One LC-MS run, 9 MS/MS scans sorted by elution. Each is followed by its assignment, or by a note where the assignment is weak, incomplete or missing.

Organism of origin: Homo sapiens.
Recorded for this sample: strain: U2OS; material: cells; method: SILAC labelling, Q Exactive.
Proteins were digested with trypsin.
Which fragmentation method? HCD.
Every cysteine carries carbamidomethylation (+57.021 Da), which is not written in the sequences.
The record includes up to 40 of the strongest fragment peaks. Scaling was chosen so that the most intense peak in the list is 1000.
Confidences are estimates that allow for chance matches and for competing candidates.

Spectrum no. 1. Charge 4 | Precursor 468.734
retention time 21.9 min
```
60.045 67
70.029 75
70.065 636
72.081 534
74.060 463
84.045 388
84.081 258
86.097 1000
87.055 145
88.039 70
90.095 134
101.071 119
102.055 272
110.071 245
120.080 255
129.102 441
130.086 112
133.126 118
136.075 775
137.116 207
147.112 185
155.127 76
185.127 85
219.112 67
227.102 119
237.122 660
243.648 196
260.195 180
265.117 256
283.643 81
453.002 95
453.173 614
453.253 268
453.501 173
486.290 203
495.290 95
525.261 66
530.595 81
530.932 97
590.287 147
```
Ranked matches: {"TYEEGLKHEANNPQ(deam)LK": "90%"}
PTMs: deamidation on Q14 | Monoisotopic mass: 1870.9061 Da | Matched intensity: 65% | Measured neutral mass: 1870.907 Da
Fragment assignments:
  147.11 y1
  74.06 y1 2+
  260.20 y2
  486.29 y4
  243.65 y4 2+
  265.12 b2
  129.10 y1-H2O
  130.09 y1-NH3
  237.12 a2
  227.10 internal PQ(deam)
  70.07 immonium P
  84.05 immonium E-H2O
  84.08 immonium K-NH3
  86.10 immonium L/I
  87.06 immonium N
  102.06 immonium E
  110.07 immonium H
  136.08 immonium Y

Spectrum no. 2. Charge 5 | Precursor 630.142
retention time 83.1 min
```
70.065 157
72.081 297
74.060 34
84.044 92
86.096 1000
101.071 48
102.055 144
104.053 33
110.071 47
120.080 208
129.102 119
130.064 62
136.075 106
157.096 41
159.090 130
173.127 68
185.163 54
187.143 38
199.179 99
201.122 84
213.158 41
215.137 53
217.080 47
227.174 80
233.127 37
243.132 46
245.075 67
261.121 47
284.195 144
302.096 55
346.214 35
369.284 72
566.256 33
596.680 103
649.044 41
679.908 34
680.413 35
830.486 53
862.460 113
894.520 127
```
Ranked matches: {"LSAASTWLEDEGVGATTVMLKEKLAELRK": "60%"}
Measured neutral mass: 3145.674 Da
Fragment assignments:
  74.06 y1 2+
  679.91 y11 2+
  830.49 y14 2+
  894.52 y16 2+
  596.68 y16 3+
  201.12 b2
  129.10 y1-H2O
  173.13 a2
  157.10 internal GV
  215.14 internal LE-CO
  217.08 internal ED-CO
  243.13 internal LE
  245.08 internal ED
  302.10 internal DEG
  72.08 immonium V
  84.04 immonium E-H2O
  86.10 immonium L/I
  102.06 immonium E
  104.05 immonium M
  159.09 immonium W
  680.41 y11 2+ M+1

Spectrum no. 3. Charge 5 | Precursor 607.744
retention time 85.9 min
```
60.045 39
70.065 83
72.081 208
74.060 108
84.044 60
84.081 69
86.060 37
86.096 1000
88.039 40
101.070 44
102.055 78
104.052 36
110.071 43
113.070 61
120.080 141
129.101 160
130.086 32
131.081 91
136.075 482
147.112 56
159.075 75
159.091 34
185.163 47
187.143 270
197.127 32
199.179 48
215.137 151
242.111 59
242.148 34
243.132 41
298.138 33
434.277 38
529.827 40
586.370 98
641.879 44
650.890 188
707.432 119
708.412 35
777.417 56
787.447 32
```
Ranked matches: {"GTTITLVLKEEASDYLELDTIKNLVKK": "60%"}
Measured neutral mass: 3033.684 Da
Fragment assignments:
  147.11 y1
  74.06 y1 2+
  529.83 y9 2+
  586.37 y10 2+
  650.89 y11 2+
  707.43 y12 2+
  159.08 b2
  129.10 y1-H2O
  130.09 y1-NH3
  641.88 y11-H2O 2+
  242.11 b3-H2O
  131.08 a2
  187.14 internal TI-CO
  197.13 internal TI-H2O
  215.14 internal TI
  243.13 internal LE
  60.05 immonium S
  72.08 immonium V
  84.04 immonium E-H2O
  84.08 immonium K-NH3
  86.10 immonium L/I
  88.04 immonium D
  102.06 immonium E
  136.08 immonium Y

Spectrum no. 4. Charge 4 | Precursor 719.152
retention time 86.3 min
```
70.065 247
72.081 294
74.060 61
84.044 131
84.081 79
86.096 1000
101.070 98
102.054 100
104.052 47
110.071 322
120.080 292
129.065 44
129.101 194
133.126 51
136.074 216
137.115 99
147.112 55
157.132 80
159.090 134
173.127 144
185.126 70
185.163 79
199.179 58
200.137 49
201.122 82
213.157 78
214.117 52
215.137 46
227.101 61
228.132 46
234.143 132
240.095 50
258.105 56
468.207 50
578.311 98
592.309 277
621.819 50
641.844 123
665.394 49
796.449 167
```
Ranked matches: {"GIRNLLESYHVPELIKDAHLLVESK": "60%"}
Measured neutral mass: 2872.579 Da
Fragment assignments:
  147.11 y1
  74.06 y1 2+
  234.14 y2
  796.45 y14 2+
  592.31 b10 2+
  641.84 b11 2+
  129.10 y1-H2O
  185.16 internal LV-CO
  200.14 internal NL-CO
  213.16 internal LV
  227.10 internal PE
  228.13 internal NL
  70.07 immonium P
  72.08 immonium V
  84.04 immonium E-H2O
  84.08 immonium K-NH3
  86.10 immonium L/I
  102.05 immonium E
  110.07 immonium H
  136.07 immonium Y

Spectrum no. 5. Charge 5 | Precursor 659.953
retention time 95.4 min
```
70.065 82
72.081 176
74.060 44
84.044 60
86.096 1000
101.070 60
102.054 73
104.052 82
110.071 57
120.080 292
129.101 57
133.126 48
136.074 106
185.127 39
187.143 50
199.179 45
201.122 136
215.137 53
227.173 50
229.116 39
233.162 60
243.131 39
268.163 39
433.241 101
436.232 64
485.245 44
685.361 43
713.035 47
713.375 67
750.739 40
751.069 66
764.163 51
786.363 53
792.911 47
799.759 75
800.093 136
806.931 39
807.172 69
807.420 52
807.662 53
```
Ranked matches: {"AGDLRDTGIFLDLMHLKKPGGFDISLFYR": "60%"}
Measured neutral mass: 3294.729 Da
Fragment assignments:
  485.25 y3
  243.13 y3 2+
  685.36 y5
  713.04 y18 3+
  750.74 y19 3+
  799.76 y20 3+
  786.36 b8
  101.07 a2
  201.12 internal IS
  229.12 internal DL
  70.07 immonium P
  74.06 immonium T
  86.10 immonium L/I
  104.05 immonium M
  110.07 immonium H
  120.08 immonium F
  136.07 immonium Y
  713.38 y18 3+ M+1
  751.07 y19 3+ M+1
  800.09 y20 3+ M+1

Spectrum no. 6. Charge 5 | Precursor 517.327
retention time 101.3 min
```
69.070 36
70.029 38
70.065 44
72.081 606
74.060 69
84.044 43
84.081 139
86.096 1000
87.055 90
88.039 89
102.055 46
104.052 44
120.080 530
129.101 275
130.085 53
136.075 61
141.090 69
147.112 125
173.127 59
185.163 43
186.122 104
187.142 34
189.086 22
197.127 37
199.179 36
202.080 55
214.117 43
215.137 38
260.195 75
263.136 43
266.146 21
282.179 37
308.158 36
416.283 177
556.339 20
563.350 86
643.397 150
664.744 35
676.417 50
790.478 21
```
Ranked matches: {"NVKLTVSNVLKEIKILNIFGVIK": "90%"}
PTMs: none | Monoisotopic mass: 2581.5935 Da | Matched intensity: 85% | Measured neutral mass: 2581.599 Da
Fragment assignments:
  147.11 y1
  74.06 y1 2+
  260.20 y2
  416.28 y4
  563.35 y5
  282.18 y5 2+
  790.48 y7
  643.40 y17 3+
  676.42 y18 3+
  214.12 b2
  556.34 b5
  129.10 y1-H2O
  130.09 y1-NH3
  87.06 a1
  186.12 a2
  187.14 internal LT-CO
  197.13 internal LT-H2O
  202.08 internal SN
  215.14 internal LT
  72.08 immonium V
  84.04 immonium E-H2O
  84.08 immonium K-NH3
  86.10 immonium L/I
  102.06 immonium E
  120.08 immonium F

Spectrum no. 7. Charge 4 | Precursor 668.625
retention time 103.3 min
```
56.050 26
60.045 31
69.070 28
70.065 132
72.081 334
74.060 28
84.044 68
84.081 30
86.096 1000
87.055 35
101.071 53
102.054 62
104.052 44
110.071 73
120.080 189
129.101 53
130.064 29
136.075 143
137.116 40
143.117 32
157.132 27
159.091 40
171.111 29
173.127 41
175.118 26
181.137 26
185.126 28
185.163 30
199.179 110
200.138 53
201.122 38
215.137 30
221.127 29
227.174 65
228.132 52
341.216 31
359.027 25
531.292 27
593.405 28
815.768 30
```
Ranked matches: {"ILNIFGVIKGFVEPDHYVVVGAQR isolated at M+1": "55%"}
Measured neutral mass: 2670.471 Da (M+1 peak)
Fragment assignments:
  175.12 y1
  227.17 b2
  341.22 b3
  199.18 a2
  70.07 immonium P
  72.08 immonium V
  84.04 immonium E-H2O
  84.08 immonium K-NH3
  86.10 immonium L/I
  87.06 immonium N
  101.07 immonium Q
  102.05 immonium E
  110.07 immonium H
  120.08 immonium F
  136.08 immonium Y

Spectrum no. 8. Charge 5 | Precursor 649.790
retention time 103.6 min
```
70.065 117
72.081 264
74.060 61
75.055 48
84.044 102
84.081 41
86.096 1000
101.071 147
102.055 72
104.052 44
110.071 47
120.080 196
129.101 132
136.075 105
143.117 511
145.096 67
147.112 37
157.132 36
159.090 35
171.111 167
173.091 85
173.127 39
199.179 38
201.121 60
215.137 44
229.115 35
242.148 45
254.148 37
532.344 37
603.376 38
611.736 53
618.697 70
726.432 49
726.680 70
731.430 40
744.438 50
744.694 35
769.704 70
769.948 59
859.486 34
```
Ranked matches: {"GITALQADIKLPGIPIKIVMEAIQQASVAKK": "60%"}
Measured neutral mass: 3243.914 Da
Fragment assignments:
  147.11 y1
  74.06 y1 2+
  532.34 y5
  603.38 y6
  731.43 y7
  859.49 y8
  618.70 y17 3+
  171.11 b2
  129.10 y1-H2O
  254.15 b3-H2O
  143.12 a2
  145.10 internal TA-CO
  173.09 internal TA
  201.12 internal DI-CO
  215.14 internal IT
  229.12 internal DI
  242.15 internal LQ
  70.07 immonium P
  72.08 immonium V
  84.04 immonium E-H2O
  84.08 immonium K-NH3
  86.10 immonium L/I
  101.07 immonium Q
  102.06 immonium E
  104.05 immonium M

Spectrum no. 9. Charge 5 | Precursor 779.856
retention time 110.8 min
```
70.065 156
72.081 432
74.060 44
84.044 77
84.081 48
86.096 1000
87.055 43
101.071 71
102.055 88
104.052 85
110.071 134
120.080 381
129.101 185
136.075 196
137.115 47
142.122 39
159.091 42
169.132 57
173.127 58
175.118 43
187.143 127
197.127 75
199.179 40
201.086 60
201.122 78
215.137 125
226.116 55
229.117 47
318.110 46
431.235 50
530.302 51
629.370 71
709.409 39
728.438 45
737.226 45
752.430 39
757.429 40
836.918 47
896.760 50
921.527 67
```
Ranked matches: {"LTVSNVLKEIKILNIFGVIKGFVEPDHYVVVGAQR": "60%"}
Measured neutral mass: 3894.244 Da
Fragment assignments:
  175.12 y1
  431.24 y4
  530.30 y5
  629.37 y6
  728.44 y7
  836.92 y15 2+
  215.14 b2
  197.13 b2-H2O
  187.14 a2
  173.13 internal TV-CO
  201.12 internal TV
  229.12 internal VE
  70.07 immonium P
  72.08 immonium V
  74.06 immonium T
  84.04 immonium E-H2O
  84.08 immonium K-NH3
  86.10 immonium L/I
  87.06 immonium N
  101.07 immonium Q
  102.06 immonium E
  110.07 immonium H
  120.08 immonium F
  136.08 immonium Y